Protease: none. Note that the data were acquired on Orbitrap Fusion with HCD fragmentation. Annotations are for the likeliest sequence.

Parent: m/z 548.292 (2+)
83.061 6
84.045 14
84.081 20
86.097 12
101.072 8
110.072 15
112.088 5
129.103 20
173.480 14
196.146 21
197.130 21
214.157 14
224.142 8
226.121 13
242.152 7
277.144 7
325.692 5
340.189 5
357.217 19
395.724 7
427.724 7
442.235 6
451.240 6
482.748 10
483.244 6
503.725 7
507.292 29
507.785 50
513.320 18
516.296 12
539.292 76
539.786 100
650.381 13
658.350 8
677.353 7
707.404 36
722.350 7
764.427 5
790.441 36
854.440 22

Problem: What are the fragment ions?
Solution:
m/z 539.786: parent-NH3²⁺
m/z 539.292: parent-H2O²⁺
m/z 790.441: y7-CH4SO
m/z 707.404: y6
m/z 854.440: y7
m/z 357.217: y3
m/z 513.320: y4
m/z 110.072: imm. H
m/z 84.045: imm. Q-NH3
m/z 214.157: a2
m/z 650.381: y5
m/z 226.121: int PQ
m/z 516.296: parent-CH4SO²⁺
m/z 86.097: imm. L/I
m/z 482.748: b8²⁺
m/z 224.142: b2-H2O
m/z 101.072: a1
m/z 395.724: y7-CH4SO²⁺
m/z 722.350: b6-NH3
m/z 242.152: b2
m/z 427.724: y7²⁺
m/z 112.088: imm. R-NH3
m/z 340.189: y3-NH3
m/z 325.692: y5²⁺

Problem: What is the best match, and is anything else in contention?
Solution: QLM(ox)GHRPQL
Estimated confidence: 99%

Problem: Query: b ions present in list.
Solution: b2 and b8.

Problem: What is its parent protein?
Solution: E3 ubiquitin-protein ligase UBR4 (UBR4, Q5T4S7), residues 3752 to 3760.